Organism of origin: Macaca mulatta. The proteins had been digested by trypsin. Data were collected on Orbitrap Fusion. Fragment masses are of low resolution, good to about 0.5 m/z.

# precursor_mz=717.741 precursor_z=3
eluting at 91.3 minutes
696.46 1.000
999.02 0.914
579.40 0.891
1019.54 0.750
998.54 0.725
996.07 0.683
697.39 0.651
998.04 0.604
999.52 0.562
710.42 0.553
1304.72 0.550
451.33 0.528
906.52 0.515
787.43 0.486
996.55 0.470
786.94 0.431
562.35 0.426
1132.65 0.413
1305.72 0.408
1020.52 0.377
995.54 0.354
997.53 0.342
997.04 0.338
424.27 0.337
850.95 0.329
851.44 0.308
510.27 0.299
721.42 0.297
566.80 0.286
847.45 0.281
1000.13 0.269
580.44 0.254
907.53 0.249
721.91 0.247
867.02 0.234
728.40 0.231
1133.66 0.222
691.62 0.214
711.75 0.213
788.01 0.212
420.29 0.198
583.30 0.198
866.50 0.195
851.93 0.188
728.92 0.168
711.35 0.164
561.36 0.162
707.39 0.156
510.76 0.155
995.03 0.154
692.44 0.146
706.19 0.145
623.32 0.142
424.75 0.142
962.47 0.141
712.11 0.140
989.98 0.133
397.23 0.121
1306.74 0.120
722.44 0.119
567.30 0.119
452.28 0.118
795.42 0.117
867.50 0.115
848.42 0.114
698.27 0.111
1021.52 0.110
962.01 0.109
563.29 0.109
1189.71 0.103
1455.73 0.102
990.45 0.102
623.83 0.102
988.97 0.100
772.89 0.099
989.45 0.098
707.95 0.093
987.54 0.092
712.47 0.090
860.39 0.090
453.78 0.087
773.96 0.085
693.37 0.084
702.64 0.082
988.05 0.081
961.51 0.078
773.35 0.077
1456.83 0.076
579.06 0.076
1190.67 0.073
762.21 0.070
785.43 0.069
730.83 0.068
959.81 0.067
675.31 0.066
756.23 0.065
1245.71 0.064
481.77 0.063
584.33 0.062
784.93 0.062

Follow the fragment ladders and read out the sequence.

The precursor ion (m/z 717.741, charge 3+) has a neutral mass of 2150.201 Da.

The y ladder begins at 19.018 (water plus a proton) and is read from the C-terminus:
y1 451.33: +432.31 = K(+304.21)
y2 579.40: +128.07 = Q
y3 710.42: +131.02 = M
y4 847.45: +137.03 = H
y5 962.47: +115.02 = D
y6 1019.54: +57.07 = G
y7 1132.65: +113.11 = L/I
y8 1245.71: +113.06 = L/I
Last y ion to MH+: 905.50 = a gap of unknown composition

b ladder as read from the N-terminus, with a proton (1.007) as the base:
b1 420.29: +419.28 = D with the terminal +304.21
b2 583.30: +163.01 = Y
b3 696.46: +113.16 = L/I
b5 906.52: +210.06 = a gap consistent with L/I + P
b? 1189.71: +283.19 = a gap consistent with P + W
b? 1304.72: +115.01 = D

That gives [TMTpro]-DYL[210.06]LLGDHMQK[TMTpro]; these steps do not settle the rest. Each L may be isoleucine.

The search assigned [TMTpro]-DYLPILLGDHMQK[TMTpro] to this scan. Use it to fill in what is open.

210.06 = PI (calculated 210.137)
Whole peptide: calculated 2150.205 Da, measured 2150.201.

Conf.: almost certain
Ion assignments:
mz,ion
420.29,b1
424.27,y4++
451.33,y1
452.28,y1 M+1
453.78,y9+++ or b5++
481.77,y5++
510.27,y6++ or b6++
561.36,y2-H2O
566.80,y7++ or b7++
579.40,y2
580.44,y2 M+1
583.30,b2
584.33,b2 M+1
623.32,y8++
696.46,b3
710.42,y3
711.35,y3 M+1
711.75,prec-H2O+++
721.42,b10++
728.40,y10++
785.43,y11++
786.94,b11++
847.45,y4
848.42,y4 M+1
850.95,b12++
866.50,y12++
906.52,b5
907.53,b5 M+1
962.47,y5
1019.54,y6
1020.52,y6 M+1
1132.65,y7
1133.66,y7 M+1
1189.71,b8
1190.67,b8 M+1
1245.71,y8
1304.72,b9
1305.72,b9 M+1